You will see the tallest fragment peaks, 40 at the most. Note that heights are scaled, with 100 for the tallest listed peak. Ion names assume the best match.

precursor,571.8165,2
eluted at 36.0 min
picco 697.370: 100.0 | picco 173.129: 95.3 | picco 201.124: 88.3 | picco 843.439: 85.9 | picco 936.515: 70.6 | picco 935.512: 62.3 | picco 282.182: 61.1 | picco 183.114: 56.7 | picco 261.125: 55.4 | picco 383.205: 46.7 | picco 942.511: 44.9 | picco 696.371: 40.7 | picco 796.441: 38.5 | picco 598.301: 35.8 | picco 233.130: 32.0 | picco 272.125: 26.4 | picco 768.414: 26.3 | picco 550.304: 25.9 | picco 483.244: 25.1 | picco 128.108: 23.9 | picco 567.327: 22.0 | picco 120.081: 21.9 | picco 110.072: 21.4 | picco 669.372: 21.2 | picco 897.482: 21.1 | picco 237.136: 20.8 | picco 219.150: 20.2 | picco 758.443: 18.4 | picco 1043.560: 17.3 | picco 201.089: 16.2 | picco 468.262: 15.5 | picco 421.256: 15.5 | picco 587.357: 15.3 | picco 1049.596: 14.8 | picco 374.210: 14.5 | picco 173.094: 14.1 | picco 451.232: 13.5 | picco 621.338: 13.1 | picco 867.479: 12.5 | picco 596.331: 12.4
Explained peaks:
ion	m/z
H immonium	110.072
F immonium	120.081
int(EA-CO)	173.094
a2	173.129
b2-H2O	183.114
int(EA)	201.089
b2	201.124
int(HV)	237.136
b3-H2O	282.182
y4	383.205
int(ALHV)	421.256
int(EALH)	451.232
y6	567.327
y7	696.371
y8	843.439
b8	897.482
y9	942.511
y10	1043.560
ID: VTVFEALHVAG [almost certain, 99%]
Mods: none | Elemental formula: C53H83N13O15 | Theoretical neutral mass: 1141.6132 Da | Matched intensity: 51% | Cleavages seen: 7 of 10 | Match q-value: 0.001

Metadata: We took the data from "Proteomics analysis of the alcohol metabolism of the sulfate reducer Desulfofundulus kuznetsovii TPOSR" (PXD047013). In terms of species, the sample is from Desulfofundulus sp. TPOSR. Sample details: strain: TPOSR (DSM 110707); genome: GCF_011393055.1; material: cells; treatment: lactate (20 mM) as electron donor; time: mid-exponential phase. Enzyme: trypsin. Peptides were fragmented with HCD and the spectra were recorded on Orbitrap Exploris 480.